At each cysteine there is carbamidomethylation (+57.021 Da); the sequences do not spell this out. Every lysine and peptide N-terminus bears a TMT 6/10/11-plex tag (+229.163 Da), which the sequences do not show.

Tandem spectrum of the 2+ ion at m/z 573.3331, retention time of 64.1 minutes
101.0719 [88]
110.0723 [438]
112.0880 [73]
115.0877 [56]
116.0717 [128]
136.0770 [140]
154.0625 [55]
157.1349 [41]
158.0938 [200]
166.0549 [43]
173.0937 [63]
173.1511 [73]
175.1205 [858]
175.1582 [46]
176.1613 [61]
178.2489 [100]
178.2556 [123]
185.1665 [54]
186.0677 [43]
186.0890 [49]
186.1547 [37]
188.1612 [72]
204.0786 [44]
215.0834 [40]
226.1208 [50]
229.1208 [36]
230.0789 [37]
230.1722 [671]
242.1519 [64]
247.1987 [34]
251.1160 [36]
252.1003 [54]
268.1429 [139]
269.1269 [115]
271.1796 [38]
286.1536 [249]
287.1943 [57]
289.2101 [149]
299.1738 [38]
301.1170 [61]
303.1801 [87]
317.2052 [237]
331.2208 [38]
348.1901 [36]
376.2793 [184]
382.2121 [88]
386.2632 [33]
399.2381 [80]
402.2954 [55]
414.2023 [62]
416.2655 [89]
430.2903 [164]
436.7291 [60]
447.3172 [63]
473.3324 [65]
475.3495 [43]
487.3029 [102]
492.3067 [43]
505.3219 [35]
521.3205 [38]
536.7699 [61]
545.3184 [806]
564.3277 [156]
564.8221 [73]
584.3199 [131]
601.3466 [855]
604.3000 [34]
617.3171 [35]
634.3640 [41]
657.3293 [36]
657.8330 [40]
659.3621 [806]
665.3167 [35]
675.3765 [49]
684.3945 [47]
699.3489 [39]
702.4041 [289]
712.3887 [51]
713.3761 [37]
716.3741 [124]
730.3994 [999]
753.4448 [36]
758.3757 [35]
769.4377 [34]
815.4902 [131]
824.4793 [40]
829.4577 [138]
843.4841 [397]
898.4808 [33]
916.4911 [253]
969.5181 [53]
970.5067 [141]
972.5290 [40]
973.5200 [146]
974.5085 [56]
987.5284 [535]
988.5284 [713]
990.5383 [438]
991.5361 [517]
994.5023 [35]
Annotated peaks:
175.1205  y1 +R
303.1801  y2 +Q
416.2655  y3 +L
487.3029  y4 +A
601.3466  y5 +N
716.3741  y6 +D
829.4577  y7 +I
317.2052  b1 +S
430.2903  b2 +I
545.3184  b3 +D
659.3621  b4 +N
730.3994  b5 +A
843.4841  b6 +L
158.0938  y1-NH3
286.1536  y2-NH3
399.2381  y3-NH3
584.3199  y5-NH3
699.3489  y6-NH3
712.3887  b5-H2O
713.3761  b5-NH3
289.2101  a1
402.2954  a2
702.4041  a5
815.4902  a6
564.3277  prec-H2O^2
564.8221  prec-NH3^2
186.0890  int. NA
229.1208  int. ID
230.0789  int. DN
242.1519  int. LQ
299.1738  int. NAL
301.1170  int. DNA
414.2023  int. IDNA
101.0719  immonium Q
112.0880  immonium R-NH3
230.1722  cleaved tag
Assignment: SIDNALQR
Estimated confidence: 0.99
Calculated mass: 1144.6403 Da; Intensity explained: 57%; Bonds covered: 7 of 7

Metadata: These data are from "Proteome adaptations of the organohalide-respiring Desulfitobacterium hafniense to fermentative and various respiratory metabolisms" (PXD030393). The origin of the sample is Desulfitobacterium hafniense DCB-2. Recorded for this sample: strain: DCB-2; material: cells; extract: OFF-Gel peptide fraction; fraction: 05. The proteins had been digested by trypsin. Instrument: Orbitrap Fusion Lumos (fragmentation by HCD).